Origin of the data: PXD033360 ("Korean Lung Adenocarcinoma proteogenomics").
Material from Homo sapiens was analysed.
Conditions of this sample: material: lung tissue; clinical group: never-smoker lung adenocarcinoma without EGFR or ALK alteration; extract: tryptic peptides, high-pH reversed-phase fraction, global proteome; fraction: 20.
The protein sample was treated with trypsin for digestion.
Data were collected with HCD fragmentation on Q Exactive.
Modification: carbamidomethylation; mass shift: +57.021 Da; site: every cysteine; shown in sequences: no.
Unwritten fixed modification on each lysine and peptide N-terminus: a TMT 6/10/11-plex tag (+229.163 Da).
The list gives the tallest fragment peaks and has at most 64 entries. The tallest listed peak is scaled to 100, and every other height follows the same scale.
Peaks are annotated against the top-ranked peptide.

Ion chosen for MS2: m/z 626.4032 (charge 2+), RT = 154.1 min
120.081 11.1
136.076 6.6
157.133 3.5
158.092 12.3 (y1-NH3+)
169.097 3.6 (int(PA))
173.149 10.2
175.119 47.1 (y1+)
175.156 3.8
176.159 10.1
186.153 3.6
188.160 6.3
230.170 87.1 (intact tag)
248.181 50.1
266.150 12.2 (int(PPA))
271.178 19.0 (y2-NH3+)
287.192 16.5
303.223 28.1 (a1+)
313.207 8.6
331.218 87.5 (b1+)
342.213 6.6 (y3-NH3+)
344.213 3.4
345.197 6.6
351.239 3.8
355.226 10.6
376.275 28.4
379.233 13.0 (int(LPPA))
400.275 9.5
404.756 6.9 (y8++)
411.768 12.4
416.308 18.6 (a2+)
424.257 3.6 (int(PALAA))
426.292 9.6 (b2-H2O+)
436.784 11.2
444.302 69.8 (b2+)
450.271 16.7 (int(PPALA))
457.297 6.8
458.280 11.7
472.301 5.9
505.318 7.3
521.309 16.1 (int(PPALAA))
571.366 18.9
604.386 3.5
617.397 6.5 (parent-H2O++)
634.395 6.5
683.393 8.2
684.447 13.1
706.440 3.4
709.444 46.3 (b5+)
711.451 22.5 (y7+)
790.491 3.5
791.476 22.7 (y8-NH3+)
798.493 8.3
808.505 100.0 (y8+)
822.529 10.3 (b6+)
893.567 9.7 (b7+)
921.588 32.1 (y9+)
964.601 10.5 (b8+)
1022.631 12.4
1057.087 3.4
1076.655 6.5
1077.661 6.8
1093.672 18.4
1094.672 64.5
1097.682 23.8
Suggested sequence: TLPPALAALR (prob. 99%)
Modifications: only the fixed ones | Elemental formula: C55[13C]4H103N14[15N]O14 | Matched intensity: 62% | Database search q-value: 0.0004 | From protein: Geranylgeranyl transferase type-2 subunit alpha (RABGGTA, Q92696) | Protein positions: 477-486 | Organism: Homo sapiens | Residues whose order the peaks leave open: P4-A5